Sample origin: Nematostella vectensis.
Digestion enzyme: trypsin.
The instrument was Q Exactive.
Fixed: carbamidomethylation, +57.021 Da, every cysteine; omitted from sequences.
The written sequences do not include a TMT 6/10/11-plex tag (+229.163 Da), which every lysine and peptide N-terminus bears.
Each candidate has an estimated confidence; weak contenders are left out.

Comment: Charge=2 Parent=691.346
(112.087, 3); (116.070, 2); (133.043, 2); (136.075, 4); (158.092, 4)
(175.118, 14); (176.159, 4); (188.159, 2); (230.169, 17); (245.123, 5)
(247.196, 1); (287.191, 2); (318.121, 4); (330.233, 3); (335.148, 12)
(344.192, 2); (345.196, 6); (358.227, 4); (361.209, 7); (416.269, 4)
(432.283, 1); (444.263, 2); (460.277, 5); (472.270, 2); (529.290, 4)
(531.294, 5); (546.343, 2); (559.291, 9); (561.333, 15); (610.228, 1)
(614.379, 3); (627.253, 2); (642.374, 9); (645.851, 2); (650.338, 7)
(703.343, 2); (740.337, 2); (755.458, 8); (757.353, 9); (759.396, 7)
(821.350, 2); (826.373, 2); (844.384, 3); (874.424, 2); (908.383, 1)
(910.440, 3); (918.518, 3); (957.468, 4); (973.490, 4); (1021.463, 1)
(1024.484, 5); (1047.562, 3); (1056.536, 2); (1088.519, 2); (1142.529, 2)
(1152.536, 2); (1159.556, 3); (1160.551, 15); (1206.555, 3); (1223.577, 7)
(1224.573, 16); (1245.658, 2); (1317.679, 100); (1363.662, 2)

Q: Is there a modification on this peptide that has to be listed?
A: Yes. Present: oxidation on M4.

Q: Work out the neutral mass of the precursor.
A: The value is 1380.677 Da, the product of (m/z − 1.00728) and 2.

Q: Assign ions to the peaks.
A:
112.09 → R-NH3 immonium
158.09 → y1-NH3
175.12 → y1
230.17 → tag ion
245.12 → y2-NH3
344.19 → y3-NH3
345.20 → b1
416.27 → a2
444.26 → b2
531.29 → a3
559.29 → b3
561.33 → y5
757.35 → b5-CH4SO
759.40 → y7-CH4SO
821.35 → b5
844.38 → b6-CH4SO
874.42 → y8-CH4SO
908.38 → b6
957.47 → b7-CH4SO
973.49 → y9-CH4SO
1021.46 → b7
1056.54 → b8-CH4SO

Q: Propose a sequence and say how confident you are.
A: DVDM[+15.9949]DSLVSR
ID confidence: firm, 99%

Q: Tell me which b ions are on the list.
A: b1, b2, b3, b5, b6 and b7.

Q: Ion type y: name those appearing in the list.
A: y1 and y5.